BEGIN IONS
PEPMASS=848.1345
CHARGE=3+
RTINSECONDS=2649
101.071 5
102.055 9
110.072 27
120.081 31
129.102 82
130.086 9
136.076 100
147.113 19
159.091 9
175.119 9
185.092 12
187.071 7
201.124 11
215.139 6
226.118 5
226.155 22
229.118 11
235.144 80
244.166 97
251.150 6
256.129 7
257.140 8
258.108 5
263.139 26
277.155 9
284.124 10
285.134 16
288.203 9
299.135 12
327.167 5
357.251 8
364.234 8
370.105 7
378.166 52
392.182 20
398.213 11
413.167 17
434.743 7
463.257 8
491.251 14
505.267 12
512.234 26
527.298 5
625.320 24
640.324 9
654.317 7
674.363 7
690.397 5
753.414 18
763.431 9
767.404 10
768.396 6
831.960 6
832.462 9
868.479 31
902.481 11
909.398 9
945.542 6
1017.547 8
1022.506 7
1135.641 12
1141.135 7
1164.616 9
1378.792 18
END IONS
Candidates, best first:
1) YVDLYLIHFPVSVKPGEEVIPK - 0.99
Mods: none | Chemical formula: C123H188N26O32 | Explained intensity: 84% | Backbone bonds with an ion: 12 of 21 | Neutral mass: 2541.382 Da | Stretches of unproven order: Y1-V2, P10-K14, P15-V19
What each peak is: 102.06 = Imm-E, 110.07 = Imm-H, 120.08 = Imm-F, 129.10 = y1-H2O, 130.09 = y1-NH3, 136.08 = Imm-Y, 147.11 = y1, 187.07 = int(GE), 201.12 = int(DL-CO), 226.16 = y2-H2O, 229.12 = int(DL), 235.14 = a2, 244.17 = y2, 251.15 = int(IH), 257.14 = int(HF-CO), 263.14 = b2, 277.16 = int(LY), 284.12 = int(PGE), 285.13 = int(HF), 357.25 = y3, 364.23 = int(LIH), 378.17 = b3, 392.18 = int(DLY), 413.17 = int(PGEE), 434.74 = y8++, 463.26 = a4, 491.25 = b4, 505.27 = int(DLYL), 512.23 = int(PGEEV), 527.30 = int(YLIH), 625.32 = int(PGEEVI), 654.32 = b5, 753.41 = y7-H2O, 763.43 = y14++, 767.40 = b6, 831.96 = y15++, 832.46 = y15++ isotope, 868.48 = y8, 1017.55 = b8, 1141.14 = b20-H2O++, 1164.62 = b9, 1378.79 = y13

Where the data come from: The specimen is from Homo sapiens. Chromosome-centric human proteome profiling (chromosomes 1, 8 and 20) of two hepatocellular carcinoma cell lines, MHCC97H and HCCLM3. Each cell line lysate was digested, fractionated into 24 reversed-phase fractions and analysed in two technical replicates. Conditions of this sample: run type: fraction series; strain: MHCC97H; material: cells; health: hepatocellular carcinoma; method: Q Exactive, data-dependent LC-MS/MS. How were the ions fragmented? By HCD.